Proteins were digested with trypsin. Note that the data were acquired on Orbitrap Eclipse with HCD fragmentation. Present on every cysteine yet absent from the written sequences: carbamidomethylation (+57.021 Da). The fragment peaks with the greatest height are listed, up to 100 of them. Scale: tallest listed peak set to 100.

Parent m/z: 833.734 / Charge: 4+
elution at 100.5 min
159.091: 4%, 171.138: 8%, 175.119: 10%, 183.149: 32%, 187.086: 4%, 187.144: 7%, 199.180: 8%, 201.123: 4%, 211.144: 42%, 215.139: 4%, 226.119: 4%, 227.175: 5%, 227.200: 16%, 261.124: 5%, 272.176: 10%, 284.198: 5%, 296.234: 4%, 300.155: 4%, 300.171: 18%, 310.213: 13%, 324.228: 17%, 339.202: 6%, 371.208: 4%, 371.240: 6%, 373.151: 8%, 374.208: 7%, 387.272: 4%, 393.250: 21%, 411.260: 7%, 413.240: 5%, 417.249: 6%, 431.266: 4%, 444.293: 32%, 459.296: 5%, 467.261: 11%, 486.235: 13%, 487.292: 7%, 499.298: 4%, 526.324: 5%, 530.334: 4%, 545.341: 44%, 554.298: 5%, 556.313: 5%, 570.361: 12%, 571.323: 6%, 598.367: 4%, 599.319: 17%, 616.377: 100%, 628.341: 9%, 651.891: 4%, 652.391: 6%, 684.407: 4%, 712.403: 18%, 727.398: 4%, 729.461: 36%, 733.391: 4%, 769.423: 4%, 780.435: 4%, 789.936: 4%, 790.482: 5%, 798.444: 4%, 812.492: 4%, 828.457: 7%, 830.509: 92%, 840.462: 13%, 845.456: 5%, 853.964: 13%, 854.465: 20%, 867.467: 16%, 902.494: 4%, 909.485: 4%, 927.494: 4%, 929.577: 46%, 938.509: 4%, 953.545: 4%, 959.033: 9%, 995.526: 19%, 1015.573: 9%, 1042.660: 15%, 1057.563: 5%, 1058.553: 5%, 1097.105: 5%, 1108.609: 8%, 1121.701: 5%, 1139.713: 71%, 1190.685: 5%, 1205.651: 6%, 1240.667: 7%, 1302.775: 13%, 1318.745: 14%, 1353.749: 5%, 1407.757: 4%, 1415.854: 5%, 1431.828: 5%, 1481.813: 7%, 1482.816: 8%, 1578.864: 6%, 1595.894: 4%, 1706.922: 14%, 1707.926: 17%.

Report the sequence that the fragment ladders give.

A precursor at m/z 833.734 with charge 4+ means a neutral mass of 3330.907 Da.

y ladder from the C-terminus, baseline water + proton = 19.018:
y1 175.119: +156.101 = R
y3 387.272: +212.153 = a mass that would fit L/I + V
y4 444.293: +57.021 = G
y5 545.341: +101.048 = T
y6 616.377: +71.036 = A
y7 729.461: +113.084 = L/I
y8 830.509: +101.048 = T
y9 929.577: +99.068 = V
y10 1042.660: +113.083 = L/I
y11 1139.713: +97.053 = P
y12 1302.775: +163.062 = Y
y13 1415.854: +113.079 = L/I
What is left from the last y ion to MH+: 1916.06 = an unassigned stretch

Here is the b series, read from the N-terminus and starting from a proton (1.007):
b2 300.171: +299.164 = a mass that would fit L/I + W
b3 371.208: +71.037 = A
b4 486.235: +115.027 = D
b5 599.319: +113.084 = L/I
b6 712.403: +113.084 = L/I
b7 769.423: +57.020 = G
b8 840.462: +71.039 = A
b9 927.494: +87.032 = S
b 1240.667: +313.173 = an unassigned stretch
b 1578.864: +338.197 = an unassigned stretch
b 1706.922: +128.058 = Q

b 1706.922 plus y 1415.854 differs from the neutral mass plus two protons by 210.15 = a mass that would fit L/I + P

Result: (299.164 Da)ADLLGAS(313.173 Da)(338.197 Da)Q(210.15 Da)LYPLVTLATG(212.153 Da)R, incomplete where a mass is shown. Leu and Ile weigh the same, so both are written L.

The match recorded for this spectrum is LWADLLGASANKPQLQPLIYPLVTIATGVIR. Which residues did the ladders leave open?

- LW: calculated 299.163, observed 299.164
- ANK: calculated 313.175, observed 313.173
- PQL: calculated 338.195, observed 338.197
- PL: calculated 210.137, observed 210.15
- VI: calculated 212.152, observed 212.153
The whole peptide comes to 3330.907 Da, against 3330.907 measured.

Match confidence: 99%
Assigned peaks:
* 159.091 = Imm-W
* 175.119 = y(1)
* 183.149 = int PL-28
* 187.144 = int TI-28
* 201.123 = int VT
* 211.144 = int PL
* 215.139 = int TI
* 226.119 = int PQ
* 261.124 = int YP
* 272.176 = a(2)
* 300.155 = int ADL
* 300.171 = b(2)
* 310.213 = int PLV
* 324.228 = int PLI
* 339.202 = int PQL
* 371.208 = b(3)
* 373.151 = int WAD
* 374.208 = int IYP
* 387.272 = y(3)
* 411.260 = int PLVT
* 413.240 = int ADLL
* 444.293 = y(4)
* 467.261 = int PQLQ
* 486.235 = b(4)
* 487.292 = int PLIY
* 545.341 = y(5)
* 570.361 = y(11)(2+)
* 571.323 = a(5)
* 598.367 = y(6)-18
* 599.319 = b(5)
* 616.377 = y(6)
* 651.891 = y(12)(2+)
* 652.391 = y(12)(2+) M+1
* 684.407 = a(6)
* 712.403 = b(6)
* 729.461 = y(7)
* 733.391 = b(14)(2+)
* 769.423 = b(7)
* 789.936 = b(15)(2+)
* 812.492 = y(8)-18
* 830.509 = y(8)
* 840.462 = b(8)
* 845.456 = b(16)-17(2+)
* 853.964 = b(16)(2+)
* 854.465 = b(16)(2+) M+1
* 902.494 = b(17)(2+)
* 909.485 = b(9)-18
* 927.494 = b(9)
* 929.577 = y(9)
* 959.033 = b(18)(2+)
* 1015.573 = b(19)(2+)
* 1042.660 = y(10)
* 1097.105 = b(20)(2+)
* 1121.701 = y(11)-18
* 1139.713 = y(11)
* 1240.667 = b(12)
* 1302.775 = y(12)
* 1415.854 = y(13)
* 1578.864 = b(15)
* 1706.922 = b(16)
* 1707.926 = b(16) M+1
Apparently also in the isolation window: IIGFVPTILQIVM(ox)QTTVEQPVR, 3+, precursor 833.47. Ions: b(2) 227.175, b(3) 284.198, y(3) 371.240, b(4) 431.266, y(4) 499.298, b(5) 530.334, y(5) 628.341, y(7) 828.457, y(9) 1057.563